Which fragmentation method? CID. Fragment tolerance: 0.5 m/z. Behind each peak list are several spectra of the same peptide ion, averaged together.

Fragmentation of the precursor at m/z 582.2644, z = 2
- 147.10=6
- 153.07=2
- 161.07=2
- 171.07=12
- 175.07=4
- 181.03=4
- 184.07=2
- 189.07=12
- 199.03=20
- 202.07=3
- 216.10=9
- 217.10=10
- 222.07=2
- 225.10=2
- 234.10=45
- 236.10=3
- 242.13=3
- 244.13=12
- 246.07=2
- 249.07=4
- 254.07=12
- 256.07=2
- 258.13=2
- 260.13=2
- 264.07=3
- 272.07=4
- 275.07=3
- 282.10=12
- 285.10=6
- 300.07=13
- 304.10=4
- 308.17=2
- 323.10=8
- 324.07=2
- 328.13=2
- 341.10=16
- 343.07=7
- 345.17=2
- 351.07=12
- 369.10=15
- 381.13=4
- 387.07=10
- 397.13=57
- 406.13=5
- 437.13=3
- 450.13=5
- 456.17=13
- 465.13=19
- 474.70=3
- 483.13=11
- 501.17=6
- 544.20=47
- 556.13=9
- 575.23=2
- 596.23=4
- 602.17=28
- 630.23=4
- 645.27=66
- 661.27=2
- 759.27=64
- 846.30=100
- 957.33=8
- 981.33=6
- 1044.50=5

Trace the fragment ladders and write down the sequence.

Charge 2+ and m/z 582.2644 put the neutral mass of the precursor at 1162.514 Da.

y series, C-terminal residue first, counted from water plus a proton (19.018):
y1 147.10: +128.08 = K/Q
y2 234.10: +87.00 = S
y3 397.13: +163.03 = Y
y4 544.20: +147.07 = F
y5 645.27: +101.07 = T
y6 759.27: +114.00 = N
y7 846.30: +87.03 = S
Remaining mass between the last y ion and MH+: 317.22 = a mass that would fit M + W

That gives [317.22]SNTFYS(K/Q); these steps do not settle the rest.

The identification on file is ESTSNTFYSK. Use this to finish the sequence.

EST weighs 317.122, for the gap of 317.22.
The whole peptide comes to 1162.514 Da, against 1162.514 measured.

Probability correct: 99%
Marked peaks: y1 = 147.10; a2 = 189.07; b2-18 = 199.03; y2-18 = 216.10; b2 or y2-17 = 217.10; y2 = 234.10; b3-18 = 300.07; y5^2 = 323.10; b4-18 = 387.07; y3 = 397.13; y8-18^2 = 465.13; b5-18 = 501.17; y4 = 544.20; b6-18 = 602.17; y5 = 645.27; y6 = 759.27; y7 = 846.30